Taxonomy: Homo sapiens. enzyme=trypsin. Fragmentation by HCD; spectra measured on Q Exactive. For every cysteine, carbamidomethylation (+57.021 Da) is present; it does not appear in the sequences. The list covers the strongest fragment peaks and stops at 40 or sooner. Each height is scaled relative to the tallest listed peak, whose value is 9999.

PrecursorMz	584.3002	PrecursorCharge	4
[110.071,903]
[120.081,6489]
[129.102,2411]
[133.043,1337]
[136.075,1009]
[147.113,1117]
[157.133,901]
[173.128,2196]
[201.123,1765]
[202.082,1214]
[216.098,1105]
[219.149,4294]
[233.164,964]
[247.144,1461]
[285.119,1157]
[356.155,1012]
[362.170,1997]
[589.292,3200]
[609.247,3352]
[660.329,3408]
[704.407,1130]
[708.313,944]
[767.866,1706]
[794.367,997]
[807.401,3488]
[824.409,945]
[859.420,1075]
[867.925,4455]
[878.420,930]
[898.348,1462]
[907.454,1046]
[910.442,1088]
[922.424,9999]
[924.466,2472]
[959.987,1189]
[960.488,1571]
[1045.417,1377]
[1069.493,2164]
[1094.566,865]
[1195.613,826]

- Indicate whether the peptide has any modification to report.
  No, there is none to report.

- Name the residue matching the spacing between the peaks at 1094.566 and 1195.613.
  For a gap of 101.047, the match is threonine (T), with residue mass 101.048.

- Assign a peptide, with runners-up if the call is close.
  ISNTAISISDHTALAQFCKEK
Assignment confidence: near certain, 99%
Also possible: none

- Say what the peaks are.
  110.071 H immonium, 120.081 F immonium, 129.102 y1-H2O, 133.043 C(cam) immonium, 147.113 y1, 173.128 a2, 201.123 b2, 767.866 y13²⁺, 824.409 y14²⁺, 859.420 y15-NH3²⁺, 867.925 y15²⁺, 910.442 y7, 924.466 y16²⁺, 959.987 y17²⁺, 960.488 y17²⁺ M+1, 1094.566 y9, 1195.613 y10

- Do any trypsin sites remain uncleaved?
  1, after K19.

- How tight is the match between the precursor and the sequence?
  The calculated m/z comes out at 584.2994, for an error of +1.3 ppm.

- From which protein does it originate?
  Trifunctional purine biosynthetic protein adenosine-3 (GART, P22102), residues 45 to 65.